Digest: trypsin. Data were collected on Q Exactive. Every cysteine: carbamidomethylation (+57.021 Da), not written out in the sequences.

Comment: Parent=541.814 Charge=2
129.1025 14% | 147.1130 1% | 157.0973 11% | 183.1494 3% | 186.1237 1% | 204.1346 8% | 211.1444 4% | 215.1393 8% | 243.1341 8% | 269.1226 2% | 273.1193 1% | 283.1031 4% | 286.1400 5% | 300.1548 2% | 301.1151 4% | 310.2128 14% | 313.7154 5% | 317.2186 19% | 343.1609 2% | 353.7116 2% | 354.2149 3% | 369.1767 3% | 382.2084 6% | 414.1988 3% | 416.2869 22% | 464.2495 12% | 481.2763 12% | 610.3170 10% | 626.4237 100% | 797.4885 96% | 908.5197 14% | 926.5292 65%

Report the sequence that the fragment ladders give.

Precursor m/z 541.814 at 2+ works out to 1081.613 Da neutral mass.

For the y series, read from the C-terminus and start from water plus a proton (19.018):
y1 147.1130: +128.0952 = K
y2 204.1346: +57.0216 = G
y3 317.2186: +113.0840 = L/I
y4 416.2869: +99.0683 = V
y6 626.4237: +210.1368 = a gap (could be L/I + P, in either order)
y8 797.4885: +171.0648 = a gap (could be G + N, in either order)
y9 926.5292: +129.0407 = E
Step from the final y ion to the whole peptide (MH+): 156.09 = a gap (could be R, or G + V, in either order)

b series from the N-terminal end, starting value H+ (1.007):
b 157.0973: +156.0900 = a gap (could be R, or G + V, in either order)
b 286.1400: +129.0427 = E
b 343.1609: +57.0209 = G

Across the two ladders, b 343.1609 to the complement of y 626.4237: 114.04 = N

Combined: <gap 156.0900>EGN<gap 210.1368>VLGK. These steps give only the mass of each gap. L is written for L/I.

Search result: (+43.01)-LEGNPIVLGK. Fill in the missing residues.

- (+43.01)-L: calculated 156.090, observed 156.0900
- PI: calculated 210.137, observed 210.1368
Its calculated mass is 1081.613 Da, and the precursor gives 1081.613.

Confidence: 85%
Peaks accounted for:
y1: 147.1130
y2: 204.1346
y3: 317.2186
y4: 416.2869
y6: 626.4237
y6^2: 313.7154
y8: 797.4885
y9: 926.5292
b1: 157.0973
b2: 286.1400
b3: 343.1609
y2-H2O: 186.1237
y9-H2O: 908.5197
a1: 129.1025
internal PI-CO: 183.1494
internal PI: 211.1444
internal GNP: 269.1226
internal EGN-H2O: 283.1031
internal EGN: 301.1151
internal PIV: 310.2128
internal GNPI: 382.2084